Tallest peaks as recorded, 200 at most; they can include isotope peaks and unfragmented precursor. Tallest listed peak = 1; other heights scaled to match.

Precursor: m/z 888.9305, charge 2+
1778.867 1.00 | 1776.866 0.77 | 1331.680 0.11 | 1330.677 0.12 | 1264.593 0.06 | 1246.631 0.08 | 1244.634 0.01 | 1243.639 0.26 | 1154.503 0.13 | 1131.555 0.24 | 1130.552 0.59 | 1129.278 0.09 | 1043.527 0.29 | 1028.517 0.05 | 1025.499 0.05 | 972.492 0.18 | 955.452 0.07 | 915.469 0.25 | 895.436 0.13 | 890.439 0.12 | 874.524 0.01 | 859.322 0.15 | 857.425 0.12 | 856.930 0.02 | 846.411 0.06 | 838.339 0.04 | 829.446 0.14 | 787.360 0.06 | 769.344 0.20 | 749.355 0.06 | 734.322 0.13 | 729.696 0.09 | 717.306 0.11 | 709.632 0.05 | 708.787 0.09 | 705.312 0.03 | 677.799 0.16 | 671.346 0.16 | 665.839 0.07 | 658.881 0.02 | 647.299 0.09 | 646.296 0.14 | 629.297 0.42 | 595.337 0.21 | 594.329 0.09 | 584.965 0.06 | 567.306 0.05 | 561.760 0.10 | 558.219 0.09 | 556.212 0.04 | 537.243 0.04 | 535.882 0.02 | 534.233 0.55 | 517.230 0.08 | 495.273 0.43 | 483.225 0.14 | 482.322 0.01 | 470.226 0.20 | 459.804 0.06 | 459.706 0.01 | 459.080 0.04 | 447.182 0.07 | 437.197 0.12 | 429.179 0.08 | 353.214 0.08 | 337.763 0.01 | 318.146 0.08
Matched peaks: 495.273: y5+, 594.329: y6+ +V, 915.469: y9+ +SFS, 972.492: y10+ +G, 1043.527: y11+ +A, 1130.552: y12+ +S, 1243.639: y13+ +I, 1330.677: y14+ +S, 665.839: y14++, 318.146: b3+ +GLM(ox), 447.182: b4+ +E, 534.233: b5+ +S, 955.452: y10-NH3+, 1025.499: y11-H2O+, 429.179: b4-H2O+, 470.226: b5-CH4SO+, 629.297: b6-H2O+, 787.360: b8-H2O+, 1264.593: b13-H2O+, 856.930: prec-CH4SO++, 1776.866: prec+, 1131.555: y12+ M+1, 1244.634: y13+ M+1, 1331.680: y14+ M+1
Possible peptides:
* GLM(ox)ESISAGSFSVPGGHK: secure
Modifications: oxidation on M3; Calculated mass: 1775.8512 Da; Mass error: -2.7 ppm; Share of listed intensity explained: 52%; Backbone bonds with an ion: 9 of 17; Protein match: Guanylate-binding protein 6 (GBP6, Q6ZN66); Residues: 416-433

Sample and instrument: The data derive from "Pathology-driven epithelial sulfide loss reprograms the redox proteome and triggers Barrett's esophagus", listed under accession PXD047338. organism=Homo sapiens. Sample conditions: material: esophageal biopsy. Protease for the digest: trypsin. Instrument used: timsTOF Pro 2.